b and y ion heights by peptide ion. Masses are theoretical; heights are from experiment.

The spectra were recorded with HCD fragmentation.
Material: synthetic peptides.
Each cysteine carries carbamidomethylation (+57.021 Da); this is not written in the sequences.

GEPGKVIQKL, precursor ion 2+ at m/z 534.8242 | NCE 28
m/z: 132.10, I: 2, ann: y1
m/z: 187.07, I: 13, ann: b2
m/z: 260.20, I: 11, ann: y2
m/z: 364.76, I: 1, ann: y6^2
m/z: 388.26, I: 3, ann: y3
m/z: 393.27, I: 2, ann: y7^2
m/z: 441.79, I: 100, ann: y8^2
m/z: 501.34, I: 4, ann: y4
m/z: 506.31, I: 10, ann: y9^2
m/z: 568.31, I: 2, ann: b6
m/z: 600.41, I: 6, ann: y5
m/z: 681.39, I: 2, ann: b7
m/z: 728.50, I: 2, ann: y6
m/z: 785.52, I: 8, ann: y7
m/z: 809.45, I: 3, ann: b8
m/z: 882.58, I: 28, ann: y8

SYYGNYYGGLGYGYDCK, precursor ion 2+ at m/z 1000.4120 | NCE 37
m/z: 147.11, I: 7, ann: y1
m/z: 251.10, I: 21, ann: b2
m/z: 307.14, I: 100, ann: y2
m/z: 414.17, I: 2, ann: b3
m/z: 422.17, I: 41, ann: y3
m/z: 471.19, I: 3, ann: b4
m/z: 585.23, I: 19, ann: b5
m/z: 585.23, I: 19, ann: y4
m/z: 642.26, I: 48, ann: y5
m/z: 708.30, I: 2, ann: y12^2
m/z: 765.32, I: 3, ann: y13^2
m/z: 805.32, I: 19, ann: y6
m/z: 862.34, I: 40, ann: y7
m/z: 975.42, I: 9, ann: y8
m/z: 1032.45, I: 9, ann: y9
m/z: 1089.47, I: 28, ann: y10
m/z: 1252.53, I: 12, ann: y11
m/z: 1415.59, I: 2, ann: b13
m/z: 1415.59, I: 2, ann: y12

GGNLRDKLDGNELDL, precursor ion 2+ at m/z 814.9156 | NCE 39
m/z: 115.05, I: 18, ann: b2
m/z: 132.10, I: 20, ann: y1
m/z: 229.09, I: 61, ann: b3
m/z: 247.13, I: 37, ann: y2
m/z: 342.18, I: 13, ann: b4
m/z: 360.21, I: 3, ann: y3
m/z: 371.20, I: 4, ann: b7^2
m/z: 427.75, I: 21, ann: b8^2
m/z: 485.26, I: 29, ann: b9^2
m/z: 498.28, I: 46, ann: b5
m/z: 513.77, I: 24, ann: b10^2
m/z: 570.79, I: 26, ann: b11^2
m/z: 613.31, I: 100, ann: b6
m/z: 635.31, I: 31, ann: b12^2
m/z: 691.85, I: 3, ann: b13^2
m/z: 741.40, I: 71, ann: b7
m/z: 749.37, I: 5, ann: b14^2
m/z: 854.48, I: 35, ann: b8
m/z: 969.51, I: 75, ann: b9
m/z: 1026.53, I: 26, ann: b10
m/z: 1140.58, I: 20, ann: b11
m/z: 1269.62, I: 16, ann: b12
m/z: 1497.73, I: 2, ann: b14